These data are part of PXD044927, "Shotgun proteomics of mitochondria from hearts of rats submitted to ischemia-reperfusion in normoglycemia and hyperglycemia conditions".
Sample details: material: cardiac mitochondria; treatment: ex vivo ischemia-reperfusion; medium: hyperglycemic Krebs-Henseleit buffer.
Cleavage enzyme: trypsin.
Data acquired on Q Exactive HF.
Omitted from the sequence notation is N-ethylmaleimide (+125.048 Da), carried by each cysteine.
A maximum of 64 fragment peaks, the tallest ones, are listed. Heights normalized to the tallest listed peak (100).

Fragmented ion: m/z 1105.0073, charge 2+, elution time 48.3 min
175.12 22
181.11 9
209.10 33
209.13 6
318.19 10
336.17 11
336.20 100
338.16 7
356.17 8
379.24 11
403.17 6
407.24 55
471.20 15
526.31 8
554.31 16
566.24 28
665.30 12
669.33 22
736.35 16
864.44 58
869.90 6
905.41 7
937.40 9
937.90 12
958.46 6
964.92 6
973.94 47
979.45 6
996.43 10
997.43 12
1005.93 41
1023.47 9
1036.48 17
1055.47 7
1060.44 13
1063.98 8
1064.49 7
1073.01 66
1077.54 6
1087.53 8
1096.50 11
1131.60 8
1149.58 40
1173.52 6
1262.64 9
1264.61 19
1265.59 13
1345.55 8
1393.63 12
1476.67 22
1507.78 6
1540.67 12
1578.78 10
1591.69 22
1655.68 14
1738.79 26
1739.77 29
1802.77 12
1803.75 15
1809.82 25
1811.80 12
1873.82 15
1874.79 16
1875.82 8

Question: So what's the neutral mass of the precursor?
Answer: It is 2208.000 Da, since (m/z − 1.00728) × 2 gives that value.

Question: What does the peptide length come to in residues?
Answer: The peptide is 18 residues long.

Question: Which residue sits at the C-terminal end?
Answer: Arginine, written R.

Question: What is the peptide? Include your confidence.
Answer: VVHAFDM(ox)EDLGDKAVYCR
Conf.: secure
Close rivals: none

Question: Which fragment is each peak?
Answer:
  175.12 y1
  181.11 int(HA-CO)
  209.10 int(HA)
  318.19 b3-H2O
  336.20 b3
  356.17 int(HAF)
  379.24 a4
  403.17 y2
  407.24 b4
  471.20 int(HAFD)
  526.31 a5
  554.31 b5
  566.24 y3
  665.30 y4
  669.33 b6
  736.35 y5
  864.44 y6
  905.41 y15-CH4SO^2
  937.40 y15^2
  937.90 y15^2 M+1
  973.94 y16-CH4SO^2
  979.45 y7
  997.43 y16-NH3^2
  1005.93 y16^2
  1023.47 y17-CH4SO^2
  1036.48 y8
  1055.47 y17^2
  1060.44 b9
  1073.01 prec-CH4SO^2
  1096.50 prec-NH3^2
  1149.58 y9
  1173.52 b10
  1264.61 y10
  1345.55 b12
  1393.63 y11
  1476.67 y12-CH4SO
  1540.67 y12
  1591.69 y13-CH4SO
  1655.68 y13
  1802.77 y14
  1873.82 y15

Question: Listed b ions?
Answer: b3, b4, b5, b6, b9, b10 and b12.